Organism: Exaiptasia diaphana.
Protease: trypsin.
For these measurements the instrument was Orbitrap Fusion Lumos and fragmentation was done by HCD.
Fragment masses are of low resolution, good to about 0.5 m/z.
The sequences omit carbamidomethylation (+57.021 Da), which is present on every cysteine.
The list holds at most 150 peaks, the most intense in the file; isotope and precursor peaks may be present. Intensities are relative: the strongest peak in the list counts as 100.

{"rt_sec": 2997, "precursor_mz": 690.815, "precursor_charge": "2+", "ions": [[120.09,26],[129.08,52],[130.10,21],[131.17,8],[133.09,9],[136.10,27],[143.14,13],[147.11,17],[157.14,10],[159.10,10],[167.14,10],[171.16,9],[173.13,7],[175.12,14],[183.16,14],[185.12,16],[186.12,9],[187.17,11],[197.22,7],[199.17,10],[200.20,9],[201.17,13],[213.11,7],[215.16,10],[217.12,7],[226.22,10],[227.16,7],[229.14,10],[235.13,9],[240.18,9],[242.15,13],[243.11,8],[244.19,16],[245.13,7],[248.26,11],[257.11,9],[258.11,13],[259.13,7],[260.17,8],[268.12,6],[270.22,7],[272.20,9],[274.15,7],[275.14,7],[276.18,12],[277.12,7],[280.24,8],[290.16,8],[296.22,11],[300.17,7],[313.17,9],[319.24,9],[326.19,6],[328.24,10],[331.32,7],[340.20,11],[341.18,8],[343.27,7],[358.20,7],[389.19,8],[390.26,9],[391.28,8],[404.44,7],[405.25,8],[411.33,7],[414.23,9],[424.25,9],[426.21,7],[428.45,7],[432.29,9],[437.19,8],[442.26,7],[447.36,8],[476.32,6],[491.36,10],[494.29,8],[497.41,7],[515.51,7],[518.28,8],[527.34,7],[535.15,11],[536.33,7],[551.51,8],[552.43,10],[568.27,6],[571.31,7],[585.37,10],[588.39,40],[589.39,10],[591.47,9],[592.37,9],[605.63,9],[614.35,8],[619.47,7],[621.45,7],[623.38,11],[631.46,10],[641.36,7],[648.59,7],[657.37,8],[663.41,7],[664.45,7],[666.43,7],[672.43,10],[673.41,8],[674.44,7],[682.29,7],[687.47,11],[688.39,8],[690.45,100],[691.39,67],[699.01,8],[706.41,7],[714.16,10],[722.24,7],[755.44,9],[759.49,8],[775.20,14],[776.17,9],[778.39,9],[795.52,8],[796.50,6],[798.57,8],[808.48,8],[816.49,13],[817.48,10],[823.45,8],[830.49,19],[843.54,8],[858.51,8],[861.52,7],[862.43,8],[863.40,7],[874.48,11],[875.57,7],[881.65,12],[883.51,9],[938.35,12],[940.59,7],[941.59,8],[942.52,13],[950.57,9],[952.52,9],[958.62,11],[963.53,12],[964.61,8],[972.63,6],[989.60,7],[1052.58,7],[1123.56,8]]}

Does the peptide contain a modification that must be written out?
No.

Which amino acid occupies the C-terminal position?
Lysine (K).

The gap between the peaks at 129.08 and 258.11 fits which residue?
The peaks are 129.03 apart, matching glutamate (E) with residue mass 129.04.

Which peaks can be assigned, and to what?
y1 = 147.11; y3 = 390.26; y4 = 491.36; y5 = 588.39; y6 = 687.47; y7 = 816.49; y8 = 963.53; y9 = 1123.56; b2 = 129.08; b3 = 258.11; y5-NH3 = 571.31; immonium F = 120.09; immonium W = 159.10; y5 M+1 = 589.39; y8 M+1 = 964.61

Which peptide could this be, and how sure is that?
  GAECFEVPTGWK | 0.99

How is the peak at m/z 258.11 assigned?
m/z 258.11 = b3; the first 3 residues (GAE), charge 1+.